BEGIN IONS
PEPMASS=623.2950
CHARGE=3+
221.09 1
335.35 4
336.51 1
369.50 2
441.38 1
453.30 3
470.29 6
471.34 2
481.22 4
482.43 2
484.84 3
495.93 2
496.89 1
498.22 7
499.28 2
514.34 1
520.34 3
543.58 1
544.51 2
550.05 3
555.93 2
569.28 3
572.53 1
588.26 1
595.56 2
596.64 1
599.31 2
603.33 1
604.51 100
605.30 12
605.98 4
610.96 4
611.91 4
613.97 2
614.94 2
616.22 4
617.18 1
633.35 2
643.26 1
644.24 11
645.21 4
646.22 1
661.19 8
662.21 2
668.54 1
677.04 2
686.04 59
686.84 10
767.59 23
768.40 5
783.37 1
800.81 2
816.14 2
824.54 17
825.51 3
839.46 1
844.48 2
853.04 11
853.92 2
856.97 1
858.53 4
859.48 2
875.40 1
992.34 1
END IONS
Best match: YGNYYPAAGQDVSLHGR, probability 0.99
Modified residues: none
Molecular formula: C83H118N24O26
Monoisotopic mass: 1866.8649 Da
Precursor mass error: -0.9 ppm
Intensity explained: 68%
Source protein: Uncharacterized protein (BEMITA_LOCUS10395, A0A9P0G2P0)
Species: Bemisia tabaci
Neutral mass: 1866.863 Da
Order not fixed by the main ion series: G9-V12, S13-R17
Peak assignments: {"b4-NH3": 481.22, "y9++": 484.84, "b4": 498.22, "b4 13C": 499.28, "y10++": 520.34, "y11++": 555.93, "y5": 569.28, "y12++": 604.51, "b5-NH3": 644.24, "b5-NH3 13C": 645.21, "b5": 661.19, "b5 13C": 662.21, "y13++": 686.04, "y14++": 767.59, "y15++": 824.54, "y16++": 853.04}

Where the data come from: Organism(s): Bemisia tabaci. Sample details: material: whole adult insects; medium: cotton seedlings. The proteins were cleaved with trypsin. The mass spectrometer used for acquisition was LTQ Orbitrap Velos. Fragment masses are of low resolution, good to about 0.5 m/z.